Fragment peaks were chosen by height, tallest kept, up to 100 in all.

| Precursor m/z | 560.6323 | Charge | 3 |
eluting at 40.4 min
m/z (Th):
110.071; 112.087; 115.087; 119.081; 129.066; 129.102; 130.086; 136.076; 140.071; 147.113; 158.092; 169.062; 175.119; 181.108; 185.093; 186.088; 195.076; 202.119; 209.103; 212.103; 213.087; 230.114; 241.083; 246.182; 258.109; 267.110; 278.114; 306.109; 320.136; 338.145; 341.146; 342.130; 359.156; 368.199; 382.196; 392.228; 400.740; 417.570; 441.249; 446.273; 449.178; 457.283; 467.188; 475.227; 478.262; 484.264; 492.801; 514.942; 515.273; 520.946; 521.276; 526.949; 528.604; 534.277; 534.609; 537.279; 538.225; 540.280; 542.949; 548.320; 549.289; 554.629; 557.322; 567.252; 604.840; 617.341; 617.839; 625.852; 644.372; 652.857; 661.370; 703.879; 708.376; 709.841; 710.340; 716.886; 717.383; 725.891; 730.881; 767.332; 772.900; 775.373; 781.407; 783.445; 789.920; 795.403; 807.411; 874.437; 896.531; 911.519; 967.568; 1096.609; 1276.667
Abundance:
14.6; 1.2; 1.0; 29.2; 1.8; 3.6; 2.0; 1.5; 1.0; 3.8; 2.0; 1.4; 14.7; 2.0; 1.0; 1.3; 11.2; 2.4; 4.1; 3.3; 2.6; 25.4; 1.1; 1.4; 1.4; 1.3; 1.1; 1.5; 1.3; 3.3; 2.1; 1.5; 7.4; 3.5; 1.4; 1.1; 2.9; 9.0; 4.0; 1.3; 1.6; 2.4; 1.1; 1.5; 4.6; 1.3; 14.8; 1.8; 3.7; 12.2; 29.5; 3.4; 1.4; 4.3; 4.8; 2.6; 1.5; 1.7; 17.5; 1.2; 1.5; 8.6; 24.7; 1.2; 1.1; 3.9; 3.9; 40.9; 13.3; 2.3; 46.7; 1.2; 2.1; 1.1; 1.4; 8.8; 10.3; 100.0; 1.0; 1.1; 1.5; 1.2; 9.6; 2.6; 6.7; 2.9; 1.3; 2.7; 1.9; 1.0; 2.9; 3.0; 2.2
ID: TQEAHEAIRPTSALR, high
Formula: C70H118N24O24
Calculated mass: 1678.8751 Da
Mass error: -0.0 ppm
Bond coverage: 11 of 14
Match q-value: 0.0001
From protein: DNA topoisomerase 1 (topA, A0A857DIM6)
Residues the ladder does not order: P10-T11, S12-L14
Peaks accounted for: 110.071 immonium H, 112.087 immonium R-NH3, 158.092 y1-NH3+, 175.119 y1+, 181.108 int AH-CO, 202.119 a2+, 209.103 int AH, 212.103 b2-H2O+, 213.087 b2-NH3+, 230.114 b2+, 258.109 int QE, 267.110 int HE, 320.136 int EAH-H2O, 338.145 int EAH, 341.146 b3-H2O+, 342.130 b3-NH3+, 359.156 b3+, 392.228 y7-NH3++, 400.740 y7++, 441.249 y12+++, 446.273 y4+, 457.283 y8++, 467.188 int EAHE, 484.264 y13+++, 492.801 y9++, 526.949 y14+++, 548.320 y10-H2O++, 554.629 prec-H2O+++, 557.322 y10++, 567.252 b5+, 617.341 y11-NH3++, 617.839 y11-NH3++ iso1, 625.852 y11++, 644.372 y6+, 652.857 y12-NH3++, 661.370 y12++, 716.886 y13-H2O++, 717.383 y13-NH3++, 725.891 y13++, 767.332 b7+, 781.407 y14-NH3++, 783.445 y7-NH3+, 789.920 y14++, 896.531 y8-NH3+, 967.568 y9-NH3+, 1096.609 y10-NH3+

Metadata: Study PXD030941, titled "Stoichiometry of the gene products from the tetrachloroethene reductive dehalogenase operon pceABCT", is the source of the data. Sampled organism(s): Dehalobacter restrictus. Digest: trypsin. Fragmentation: HCD; instrument: Orbitrap Exploris 480.